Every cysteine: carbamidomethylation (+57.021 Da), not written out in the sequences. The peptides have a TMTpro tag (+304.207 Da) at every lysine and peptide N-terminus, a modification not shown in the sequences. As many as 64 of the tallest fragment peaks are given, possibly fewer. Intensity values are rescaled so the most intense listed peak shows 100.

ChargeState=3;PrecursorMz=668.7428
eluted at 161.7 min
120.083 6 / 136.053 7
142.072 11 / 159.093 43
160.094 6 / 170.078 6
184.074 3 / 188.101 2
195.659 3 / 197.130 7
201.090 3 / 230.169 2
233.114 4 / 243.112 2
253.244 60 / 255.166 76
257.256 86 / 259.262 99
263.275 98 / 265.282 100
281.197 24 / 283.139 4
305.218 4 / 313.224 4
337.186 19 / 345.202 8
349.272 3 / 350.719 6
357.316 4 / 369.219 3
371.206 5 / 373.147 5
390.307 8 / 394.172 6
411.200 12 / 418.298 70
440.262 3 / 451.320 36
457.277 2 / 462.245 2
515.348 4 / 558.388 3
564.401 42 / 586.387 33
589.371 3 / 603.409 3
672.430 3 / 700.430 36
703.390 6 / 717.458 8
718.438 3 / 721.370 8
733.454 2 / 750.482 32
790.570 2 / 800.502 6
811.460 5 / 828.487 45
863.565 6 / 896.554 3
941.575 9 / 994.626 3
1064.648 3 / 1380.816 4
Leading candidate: IPANQLAELWLK (confident, 99%)
Backbone bonds with an ion: 10 of 11
Precursor neutral mass: 2003.207 Da
Residues the ladder does not order: A7-E8
What each peak is: 451.320 = y1; 564.401 = y2; 750.482 = y3; 863.565 = y4; 418.298 = b1; 515.348 = b2; 586.387 = b3; 700.430 = b4; 828.487 = b5; 941.575 = b6; 733.454 = y3-NH3; 811.460 = b5-NH3; 390.307 = a1; 558.388 = a3; 672.430 = a4; 283.139 = internal PAN; 411.200 = internal PANQ; 159.093 = imm W

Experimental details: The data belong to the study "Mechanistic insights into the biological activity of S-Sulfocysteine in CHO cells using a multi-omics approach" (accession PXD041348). This one is from Cricetulus griseus. Sample conditions: run type: fraction series; strain: CHO-K1 GS; material: cells; extract: tryptic peptides, high pH reversed-phase fraction; fraction: fraction 4. Protein digestion was performed with trypsin. The measurements were made on timsTOF Pro.